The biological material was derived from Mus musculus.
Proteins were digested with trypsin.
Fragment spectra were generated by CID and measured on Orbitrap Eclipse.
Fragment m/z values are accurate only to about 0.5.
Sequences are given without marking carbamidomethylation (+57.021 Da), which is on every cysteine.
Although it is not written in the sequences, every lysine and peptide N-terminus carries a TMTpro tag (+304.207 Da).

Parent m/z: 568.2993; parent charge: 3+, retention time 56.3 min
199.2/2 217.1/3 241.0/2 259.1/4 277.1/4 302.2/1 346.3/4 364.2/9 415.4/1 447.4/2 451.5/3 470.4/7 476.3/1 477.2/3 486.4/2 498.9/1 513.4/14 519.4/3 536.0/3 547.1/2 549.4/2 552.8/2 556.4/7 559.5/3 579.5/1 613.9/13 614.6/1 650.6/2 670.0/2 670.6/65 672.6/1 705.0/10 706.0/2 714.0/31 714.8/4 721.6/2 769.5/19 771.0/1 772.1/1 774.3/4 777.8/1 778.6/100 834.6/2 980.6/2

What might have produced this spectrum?
1. VVVHQETEISEE: 99%

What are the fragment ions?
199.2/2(?) 217.1/3(?) 241.0/2(?) 259.1/4(y2-H2O) 277.1/4(y2) 302.2/1(?) 346.3/4(y3-H2O) 364.2/9(y3) 415.4/1(?) 447.4/2(?) 451.5/3(?) 470.4/7(?) 476.3/1(?) 477.2/3(y4) 486.4/2(?) 498.9/1(?) 513.4/14(?) 519.4/3(?) 536.0/3(?) 547.1/2(?) 549.4/2(?) 552.8/2(?) 556.4/7(?) 559.5/3(?) 579.5/1(?) 613.9/13(b8^2) 614.6/1(?) 650.6/2(?) 670.0/2(?) 670.6/65(b9^2) 672.6/1(?) 705.0/10(b10-H2O^2) 706.0/2(?) 714.0/31(b10^2) 714.8/4(?) 721.6/2(?) 769.5/19(b11-H2O^2) 771.0/1(?) 772.1/1(?) 774.3/4(?) 777.8/1(?) 778.6/100(b11^2) 834.6/2(?) 980.6/2(?)

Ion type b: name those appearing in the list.
b8, b9, b10 and b11.

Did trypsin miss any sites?
No.

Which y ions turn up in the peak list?
y2, y3 and y4.

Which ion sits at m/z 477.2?
The signal at m/z 477.2 is annotated y4: the last 4 residues (ISEE), charge 1+.